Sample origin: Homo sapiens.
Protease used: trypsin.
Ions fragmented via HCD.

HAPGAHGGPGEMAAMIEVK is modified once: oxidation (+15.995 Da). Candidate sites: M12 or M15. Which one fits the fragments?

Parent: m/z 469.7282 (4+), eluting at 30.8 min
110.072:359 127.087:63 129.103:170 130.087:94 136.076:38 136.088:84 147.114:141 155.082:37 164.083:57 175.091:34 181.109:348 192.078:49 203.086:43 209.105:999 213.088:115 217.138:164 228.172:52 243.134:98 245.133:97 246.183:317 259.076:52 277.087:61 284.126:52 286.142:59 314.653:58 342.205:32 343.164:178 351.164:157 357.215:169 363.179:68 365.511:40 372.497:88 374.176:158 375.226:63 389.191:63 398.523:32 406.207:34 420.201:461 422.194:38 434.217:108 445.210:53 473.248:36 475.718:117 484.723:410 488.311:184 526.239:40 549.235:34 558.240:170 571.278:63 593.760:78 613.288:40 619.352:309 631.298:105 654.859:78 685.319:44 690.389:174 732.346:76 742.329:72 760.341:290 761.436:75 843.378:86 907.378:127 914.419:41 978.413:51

It sits on M12: HAPGAHGGPGEM(ox)AAMIEVK. The fragment evidence, b12^2+ at 558.240, y5 at 619.352 and y6 at 690.389, agrees with M12 but not with M15.

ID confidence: 0.99
Ion assignments: 147.114 -> y1 | 246.183 -> y2 | 375.226 -> y3 | 488.311 -> y4 | 619.352 -> y5 | 690.389 -> y6 | 209.105 -> b2 | 363.179 -> b4 | 434.217 -> b5 | 571.278 -> b6 | 286.142 -> b6^2+ | 314.653 -> b7^2+ | 685.319 -> b8 | 343.164 -> b8^2+ | 420.201 -> b10^2+ | 484.723 -> b11^2+ | 558.240 -> b12^2+ | 372.497 -> b12^3+ | 593.760 -> b13^2+ | 129.103 -> y1-18 | 130.087 -> y1-17 | 228.172 -> y2-18 | 357.215 -> y3-18 | 475.718 -> b11-18^2+ | 549.235 -> b12-18^2+ | 742.329 -> b16-18^2+ | 181.109 -> a2 | 127.087 -> internal PG-28 | 155.082 -> internal PG | 175.091 -> internal AM-28 | 203.086 -> internal AM | 217.138 -> internal MI-28 | 243.134 -> internal IE | 245.133 -> internal MI | 259.076 -> internal EM(ox)-18 | 277.087 -> internal EM(ox) | 284.126 -> internal PGE | 342.205 -> internal IEV | 374.176 -> internal MIE | 473.248 -> internal MIEV | 110.072 -> immonium H